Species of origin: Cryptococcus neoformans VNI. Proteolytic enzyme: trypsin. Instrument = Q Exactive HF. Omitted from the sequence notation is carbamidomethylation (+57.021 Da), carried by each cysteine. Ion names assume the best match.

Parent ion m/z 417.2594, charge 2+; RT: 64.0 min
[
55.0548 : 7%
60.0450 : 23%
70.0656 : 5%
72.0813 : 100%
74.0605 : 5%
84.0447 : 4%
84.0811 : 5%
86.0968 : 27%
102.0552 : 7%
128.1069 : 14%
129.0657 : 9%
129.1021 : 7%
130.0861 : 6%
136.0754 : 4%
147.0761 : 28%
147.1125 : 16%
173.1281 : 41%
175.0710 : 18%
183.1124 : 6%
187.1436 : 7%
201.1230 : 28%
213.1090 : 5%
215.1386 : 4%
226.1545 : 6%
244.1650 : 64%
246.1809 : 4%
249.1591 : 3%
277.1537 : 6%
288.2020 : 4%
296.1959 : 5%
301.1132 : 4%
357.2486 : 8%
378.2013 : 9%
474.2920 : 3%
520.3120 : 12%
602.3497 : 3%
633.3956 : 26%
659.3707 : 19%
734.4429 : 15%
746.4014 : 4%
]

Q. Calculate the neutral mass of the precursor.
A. With 1.00728 as the proton mass, (m/z − 1.00728) × 2 = 832.504 Da.

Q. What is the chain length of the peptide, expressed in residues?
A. 7 residues.

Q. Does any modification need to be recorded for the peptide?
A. No, none.

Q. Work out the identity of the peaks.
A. 147.1125 is y1; 244.1650 is y2; 357.2486 is y3; 520.3120 is y4; 633.3956 is y5; 734.4429 is y6; 201.1230 is b2; 129.1021 is y1-H2O; 130.0861 is y1-NH3; 226.1545 is y2-H2O; 183.1124 is b2-H2O; 296.1959 is b3-H2O; 173.1281 is a2; 187.1436 is internal TL-CO; 215.1386 is internal TL; 249.1591 is internal LY-CO; 277.1537 is internal LY; 378.2013 is internal TLY; 70.0656 is immonium P; 72.0813 is immonium V; 74.0605 is immonium T; 84.0811 is immonium K-NH3; 86.0968 is immonium L/I; 136.0754 is immonium Y

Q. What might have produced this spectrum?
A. VTLYIPK
Match confidence: almost certain

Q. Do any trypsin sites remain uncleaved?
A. None were missed.

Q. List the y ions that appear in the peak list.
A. y1, y2, y3, y4, y5 and y6.

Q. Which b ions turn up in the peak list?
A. b2.

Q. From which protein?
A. Alpha-mannosidase (CNAG_00696, J9VMA8), residues 104 to 110.